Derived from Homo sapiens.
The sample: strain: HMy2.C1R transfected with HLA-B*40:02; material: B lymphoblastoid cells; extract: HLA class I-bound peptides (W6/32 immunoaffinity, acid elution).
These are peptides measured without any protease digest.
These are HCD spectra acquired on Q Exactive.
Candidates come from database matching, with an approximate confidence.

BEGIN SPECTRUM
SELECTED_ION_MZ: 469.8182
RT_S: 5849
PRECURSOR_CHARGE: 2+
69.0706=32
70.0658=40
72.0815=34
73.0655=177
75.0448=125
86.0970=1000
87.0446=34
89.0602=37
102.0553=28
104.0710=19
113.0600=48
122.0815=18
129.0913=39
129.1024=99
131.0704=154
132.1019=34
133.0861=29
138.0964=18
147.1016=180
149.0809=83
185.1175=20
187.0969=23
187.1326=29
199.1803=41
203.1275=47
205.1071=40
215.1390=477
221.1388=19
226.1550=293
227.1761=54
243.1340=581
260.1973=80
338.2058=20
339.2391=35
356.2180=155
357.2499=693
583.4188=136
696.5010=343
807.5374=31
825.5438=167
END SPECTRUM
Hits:
* IELLLPKL [very high]
Modified residues: none | Elemental formula: C46H83N9O11 | Calculated monoisotopic mass: 937.6212 Da | Precursor error: +0.7 ppm | Cleavages seen: 6 of 7 | Taxon: Homo sapiens | Residues the ladder does not order: none
Marked peaks: L/I immonium 86.10, y3 357.25, b2 243.13, a2 215.14, y6 696.50, int. PK 226.16, y7 825.54, b3 356.22, y5 583.42, y2 260.20, int. LL 227.18, int. LL-CO 199.18, P immonium 70.07, y3-H2O 339.24, y1 132.10, b7 807.54, E immonium 102.06, b3-H2O 338.21